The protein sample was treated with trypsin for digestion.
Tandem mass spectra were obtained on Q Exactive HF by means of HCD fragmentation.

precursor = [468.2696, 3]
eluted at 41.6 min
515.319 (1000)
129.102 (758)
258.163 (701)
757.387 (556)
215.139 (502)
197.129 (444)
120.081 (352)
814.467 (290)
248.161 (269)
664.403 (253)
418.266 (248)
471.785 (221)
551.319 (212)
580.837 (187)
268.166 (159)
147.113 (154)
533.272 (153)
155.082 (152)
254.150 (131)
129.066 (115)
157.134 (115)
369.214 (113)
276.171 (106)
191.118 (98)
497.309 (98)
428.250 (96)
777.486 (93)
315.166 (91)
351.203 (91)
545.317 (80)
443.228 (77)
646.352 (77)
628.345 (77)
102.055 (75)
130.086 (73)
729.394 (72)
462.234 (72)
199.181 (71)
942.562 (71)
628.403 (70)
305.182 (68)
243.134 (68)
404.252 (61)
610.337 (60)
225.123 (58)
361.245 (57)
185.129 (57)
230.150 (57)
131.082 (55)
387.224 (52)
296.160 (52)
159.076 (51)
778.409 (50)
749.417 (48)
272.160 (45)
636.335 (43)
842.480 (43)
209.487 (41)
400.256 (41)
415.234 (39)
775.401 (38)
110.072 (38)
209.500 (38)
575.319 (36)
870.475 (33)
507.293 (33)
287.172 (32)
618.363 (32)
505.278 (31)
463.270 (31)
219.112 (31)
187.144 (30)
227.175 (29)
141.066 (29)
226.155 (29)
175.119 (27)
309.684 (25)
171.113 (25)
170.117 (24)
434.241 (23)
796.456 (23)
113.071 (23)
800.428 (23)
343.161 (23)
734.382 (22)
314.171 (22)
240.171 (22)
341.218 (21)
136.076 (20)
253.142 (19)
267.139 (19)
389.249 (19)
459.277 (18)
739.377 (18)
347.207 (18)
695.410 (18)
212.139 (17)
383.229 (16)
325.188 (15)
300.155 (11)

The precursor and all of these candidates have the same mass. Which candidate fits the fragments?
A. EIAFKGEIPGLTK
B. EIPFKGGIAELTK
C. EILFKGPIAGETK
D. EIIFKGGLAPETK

Option A: EIAFKGEIPGLTK.

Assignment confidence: 99%
Ions assigned: 147.113 y(1) | 248.161 y(2) | 361.245 y(3) | 418.266 y(4) | 515.319 y(5) | 258.163 y(5)^2+ | 628.403 y(6) | 814.467 y(8) | 942.562 y(9) | 471.785 y(9)^2+ | 545.317 y(10)^2+ | 580.837 y(11)^2+ | 243.134 b(2) | 314.171 b(3) | 646.352 b(6) | 775.401 b(7) | 129.102 y(1)-H2O | 130.086 y(1)-NH3 | 230.150 y(2)-H2O | 400.256 y(4)-H2O | 497.309 y(5)-H2O | 796.456 y(8)-H2O | 463.270 y(9)-NH3^2+ | 225.123 b(2)-H2O | 296.160 b(3)-H2O | 443.228 b(4)-H2O | 628.345 b(6)-H2O | 315.166 b(6)-NH3^2+ | 757.387 b(7)-H2O | 870.475 b(8)-H2O | 102.055 a(1) | 215.139 a(2) | 618.363 a(6) | 155.082 internal PG | 157.134 internal IA-CO | 171.113 internal GL | 185.129 internal IA | 191.118 internal AF-CO | 219.112 internal AF | 268.166 internal IPG | 276.171 internal FK | 300.155 internal GEI | 347.207 internal AFK | 369.214 internal PGLT | 428.250 internal KGEI | 462.234 internal FKGE | 120.081 F immonium
Likely also present: GTILFVGTK (2+, m/z 468.28): 159.076 b(2) | 272.160 b(3) | 305.182 y(3) | 404.252 y(4) | 551.319 y(5) | 664.403 y(6) | 777.486 y(7)